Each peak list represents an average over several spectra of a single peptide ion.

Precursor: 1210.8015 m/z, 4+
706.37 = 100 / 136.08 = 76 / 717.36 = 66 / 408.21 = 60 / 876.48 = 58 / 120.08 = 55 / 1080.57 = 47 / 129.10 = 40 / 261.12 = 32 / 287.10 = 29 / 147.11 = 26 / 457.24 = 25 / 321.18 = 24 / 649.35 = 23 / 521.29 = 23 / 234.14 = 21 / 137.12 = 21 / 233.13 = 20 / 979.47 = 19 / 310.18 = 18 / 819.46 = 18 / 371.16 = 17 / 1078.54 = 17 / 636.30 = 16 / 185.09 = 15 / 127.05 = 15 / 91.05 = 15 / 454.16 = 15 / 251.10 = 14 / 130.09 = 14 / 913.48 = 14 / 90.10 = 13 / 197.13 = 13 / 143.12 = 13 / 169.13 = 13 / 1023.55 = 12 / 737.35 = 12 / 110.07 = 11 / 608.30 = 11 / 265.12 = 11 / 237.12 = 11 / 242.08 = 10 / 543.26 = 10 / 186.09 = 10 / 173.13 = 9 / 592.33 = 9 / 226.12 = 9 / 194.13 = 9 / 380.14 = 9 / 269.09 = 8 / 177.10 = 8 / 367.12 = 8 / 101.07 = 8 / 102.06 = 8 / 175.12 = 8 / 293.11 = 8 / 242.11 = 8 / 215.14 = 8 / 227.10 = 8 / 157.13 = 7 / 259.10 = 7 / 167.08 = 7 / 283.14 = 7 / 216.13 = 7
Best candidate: N(deam)GNPSGEGFTSGVTNN(deam)GRDALRQN(deam)GDGVGGSITYDYEGFGIGGAISSSK (prob. 45%); alternatively NGN(deam)PSGEGFTSGVTNN(deam)GRDALRQN(deam)GDGVGGSITYDYEGFGIGGAISSSK (prob. 15%); alternatively N(deam)GNPSGEGFTSGVTN(deam)NGRDALRQN(deam)GDGVGGSITYDYEGFGIGGAISSSK (prob. 10%); alternatively N(deam)GNPSGEGFTSGVTN(deam)N(deam)GRDALRQNGDGVGGSITYDYEGFGIGGAISSSK (prob. 10%); alternatively another sequence or form (prob. 20%)
Peak labels (best match): 101.07 (immonium Q); 102.06 (immonium E); 120.08 (immonium F); 129.10 (y1-H2O); 130.09 (y1-NH3); 136.08 (immonium Y); 147.11 (y1); 167.08 (int PS-H2O); 185.09 (int PS); 186.09 (int GGA); 197.13 (int IT-H2O); 215.14 (int IT); 216.13 (y2-H2O); 234.14 (y2); 237.12 (int TY-CO); 242.11 (int PSG); 259.10 (a3); 265.12 (int TY); 269.09 (b3-H2O); 287.10 (b3); 293.11 (int YE); 321.18 (y3); 367.12 (b4-NH3); 371.16 (int PSGE); 380.14 (int TYD); 408.21 (y4); 454.16 (b5-NH3); 521.29 (y5); 592.33 (y6); 649.35 (y7); 706.37 (y8); 819.46 (y9); 876.48 (y10); 1023.55 (y11); 1080.57 (y12)

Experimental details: Source organism: Escherichia coli. The data were collected using HCD fragmentation.